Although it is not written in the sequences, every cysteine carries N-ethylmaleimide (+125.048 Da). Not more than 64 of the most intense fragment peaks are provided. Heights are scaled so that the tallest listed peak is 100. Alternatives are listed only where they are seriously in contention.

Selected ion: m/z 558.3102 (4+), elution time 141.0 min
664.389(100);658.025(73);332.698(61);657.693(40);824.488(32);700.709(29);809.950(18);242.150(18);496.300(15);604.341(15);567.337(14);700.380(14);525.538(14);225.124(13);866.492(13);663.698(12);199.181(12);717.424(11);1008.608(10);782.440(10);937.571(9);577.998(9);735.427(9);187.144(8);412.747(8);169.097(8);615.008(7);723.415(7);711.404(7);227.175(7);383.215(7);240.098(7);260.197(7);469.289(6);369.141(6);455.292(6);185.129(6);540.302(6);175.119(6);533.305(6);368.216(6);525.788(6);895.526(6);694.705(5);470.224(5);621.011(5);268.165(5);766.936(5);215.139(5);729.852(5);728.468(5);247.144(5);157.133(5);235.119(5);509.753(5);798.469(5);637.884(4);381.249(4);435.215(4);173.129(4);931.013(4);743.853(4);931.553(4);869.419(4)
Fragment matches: 260.197: y2 +LK; 187.144: y3 2+ +L; 728.468: y6 +NQL; 637.884: y10 2+; 809.950: y13 2+ +SQE; 540.302: y13 3+; 866.492: y14 2+ +L; 577.998: y14 3+; 931.013: y15 2+ +E; 621.011: y15 3+; 663.698: y16 3+ +Q; 242.150: b2 +LQ; 225.124: b2-NH3
Possible peptides: {"LQQELSQERDKFNQLLLK": "90%"}
Modifications: none
Chemical formula: C98H164N28O31
Share of listed intensity explained: 16%
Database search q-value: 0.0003
From protein: Rho-associated protein kinase (Rok, Q9U779)
Location: 1053-1070
Taxon: Drosophila melanogaster
Residues whose order the peaks leave open: L1-Q2, S6-E8, R9-F12, N13-L15, L17-K18
Likely also present: LIKPSIGDLAPALAHR (3+), giving 175.119: y1; 227.175: b2; 383.215: y3; 496.300: y4; 567.337: y5; 664.389: y6; 735.427: y7; 824.488: b8; 937.571: b9; 1008.608: b10

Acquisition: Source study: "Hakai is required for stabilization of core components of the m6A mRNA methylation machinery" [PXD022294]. Organism: Drosophila melanogaster. The enzyme used for digestion was trypsin. MS instrument: Q Exactive Plus | fragmentation: HCD.